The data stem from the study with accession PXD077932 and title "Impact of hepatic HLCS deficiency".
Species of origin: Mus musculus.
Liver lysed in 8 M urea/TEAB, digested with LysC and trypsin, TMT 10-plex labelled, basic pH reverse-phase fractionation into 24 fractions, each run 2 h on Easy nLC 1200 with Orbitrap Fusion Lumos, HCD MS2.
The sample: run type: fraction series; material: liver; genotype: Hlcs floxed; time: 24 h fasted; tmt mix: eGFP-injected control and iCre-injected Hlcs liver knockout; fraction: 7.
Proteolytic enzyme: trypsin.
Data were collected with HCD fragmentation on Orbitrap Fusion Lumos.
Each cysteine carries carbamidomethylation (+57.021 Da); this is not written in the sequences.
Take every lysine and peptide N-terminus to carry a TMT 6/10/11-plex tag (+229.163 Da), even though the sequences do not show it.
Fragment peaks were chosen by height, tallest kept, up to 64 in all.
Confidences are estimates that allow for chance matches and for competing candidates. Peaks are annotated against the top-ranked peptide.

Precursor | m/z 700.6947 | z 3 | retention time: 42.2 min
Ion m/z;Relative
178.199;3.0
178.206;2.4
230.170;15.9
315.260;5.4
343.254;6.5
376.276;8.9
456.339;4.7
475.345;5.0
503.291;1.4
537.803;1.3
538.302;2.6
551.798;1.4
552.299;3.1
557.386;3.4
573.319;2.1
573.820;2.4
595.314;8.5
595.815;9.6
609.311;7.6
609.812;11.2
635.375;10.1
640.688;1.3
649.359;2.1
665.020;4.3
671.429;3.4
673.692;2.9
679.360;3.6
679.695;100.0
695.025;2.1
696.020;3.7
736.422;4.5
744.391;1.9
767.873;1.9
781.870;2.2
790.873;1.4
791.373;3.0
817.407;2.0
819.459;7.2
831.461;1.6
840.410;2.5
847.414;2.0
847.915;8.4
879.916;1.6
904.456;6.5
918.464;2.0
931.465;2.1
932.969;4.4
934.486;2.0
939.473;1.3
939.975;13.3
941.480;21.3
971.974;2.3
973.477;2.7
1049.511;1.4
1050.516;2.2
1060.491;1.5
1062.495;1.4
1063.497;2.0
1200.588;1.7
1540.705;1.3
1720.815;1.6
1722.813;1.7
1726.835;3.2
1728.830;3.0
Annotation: 376.276 [y1 +K] | 475.345 [y2 +V] | 635.375 [y3 +C] | 736.422 [y4 +T] | 343.254 [b1 +I] | 456.339 [b2 +L] | 557.386 [b3 +T] | 671.429 [b4 +N] | 831.461 [b5 +C] | 551.798 [b7^2+ +RD] | 609.311 [b8^2+ +D] | 819.459 [y5-CH4SO] | 934.486 [y6-CH4SO] | 1049.511 [y7-CH4SO] | 1200.588 [b8-NH3] | 315.260 [a1] | 679.360 [p-CH4SO^3+] | 230.170 [cleaved tag] | 609.812 [b8^2+ 13C]
Rank 1: ILTNCRDDM(ox)TCVK
Estimated confidence: 99%
Other candidates: n/a
Mods: oxidation on M9
Intensity explained: 29%
Backbone bonds with an ion: 11 of 12
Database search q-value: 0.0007
Source protein: 4-trimethylaminobutyraldehyde dehydrogenase (Aldh9a1, Q9JLJ2)
Location: 377-389
Cleavage: one end was not made by the enzyme